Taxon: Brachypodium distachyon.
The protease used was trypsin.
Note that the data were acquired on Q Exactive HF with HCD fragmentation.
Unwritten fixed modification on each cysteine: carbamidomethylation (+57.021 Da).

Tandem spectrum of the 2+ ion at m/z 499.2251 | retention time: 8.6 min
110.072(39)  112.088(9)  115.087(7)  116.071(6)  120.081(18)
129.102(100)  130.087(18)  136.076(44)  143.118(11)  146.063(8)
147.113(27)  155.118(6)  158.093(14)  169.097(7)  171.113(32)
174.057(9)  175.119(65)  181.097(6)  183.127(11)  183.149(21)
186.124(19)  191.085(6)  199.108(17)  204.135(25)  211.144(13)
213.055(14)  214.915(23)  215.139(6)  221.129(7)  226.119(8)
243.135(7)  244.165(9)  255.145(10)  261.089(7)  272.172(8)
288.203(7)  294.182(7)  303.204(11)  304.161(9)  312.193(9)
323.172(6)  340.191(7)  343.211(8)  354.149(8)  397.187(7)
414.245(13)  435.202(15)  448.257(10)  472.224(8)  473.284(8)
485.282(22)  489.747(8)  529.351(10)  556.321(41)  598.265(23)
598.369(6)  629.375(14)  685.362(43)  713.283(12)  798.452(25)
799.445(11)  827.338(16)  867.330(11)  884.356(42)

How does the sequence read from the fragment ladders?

A precursor at m/z 499.2251 with charge 2+ means a neutral mass of 996.436 Da.

y series from the C-terminal end, starting value H2O + H+ (19.018):
y1 175.119: +156.101 = R
y2 304.161: +129.042 = E
y3 435.202: +131.041 = M
y4 598.265: +163.063 = Y
y6 827.338: +229.073 = a gap that may be D + N (this step gives no order)
y7 884.356: +57.018 = G
Between the last y ion and the whole peptide (MH+): 113.09 = L/I

What the steps support is LG<gap 229.073>YMER; they leave the rest open. L stands for leucine or isoleucine, which have the same mass.

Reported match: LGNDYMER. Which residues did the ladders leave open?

229.073: ND, 229.070 by calculation
The whole peptide comes to 996.433 Da, against 996.436 measured.

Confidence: 0.99
Peak annotations: 112.088 imm R-NH3, 136.076 imm Y, 143.118 a2, 158.093 y1-NH3, 171.113 b2, 175.119 y1, 304.161 y2, 435.202 y3, 598.265 y4, 827.338 y6, 867.330 y7-NH3, 884.356 y7